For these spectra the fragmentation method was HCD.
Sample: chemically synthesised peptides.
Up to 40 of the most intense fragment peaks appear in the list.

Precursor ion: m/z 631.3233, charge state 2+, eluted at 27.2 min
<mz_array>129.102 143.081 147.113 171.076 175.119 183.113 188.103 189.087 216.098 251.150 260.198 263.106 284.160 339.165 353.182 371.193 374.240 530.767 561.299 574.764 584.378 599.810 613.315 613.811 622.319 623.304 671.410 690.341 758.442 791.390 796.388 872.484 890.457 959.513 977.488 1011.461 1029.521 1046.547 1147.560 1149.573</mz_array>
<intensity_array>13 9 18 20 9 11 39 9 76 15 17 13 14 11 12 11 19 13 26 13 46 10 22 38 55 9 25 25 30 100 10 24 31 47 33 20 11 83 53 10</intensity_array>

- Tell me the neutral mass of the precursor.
  Evaluating 2 × (m/z − 1.00728) gives 1260.632 Da.

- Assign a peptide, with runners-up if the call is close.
  NTSSNSSPLNLK
How sure: confident

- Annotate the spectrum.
  129.102 y(1)-H2O, 147.113 y(1), 171.076 TS-H2O internal, 188.103 a(2), 189.087 TS internal, 216.098 b(2), 260.198 y(2), 374.240 y(3), 584.378 y(5), 622.319 p-H2O²⁺, 671.410 y(6), 758.442 y(7), 872.484 y(8), 959.513 y(9), 1029.521 y(10)-NH3, 1046.547 y(10)

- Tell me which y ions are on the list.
  y1, y2, y3, y5, y6, y7, y8, y9 and y10.

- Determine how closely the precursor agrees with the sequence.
  Error +0.8 ppm vs. calculated m/z 631.3228.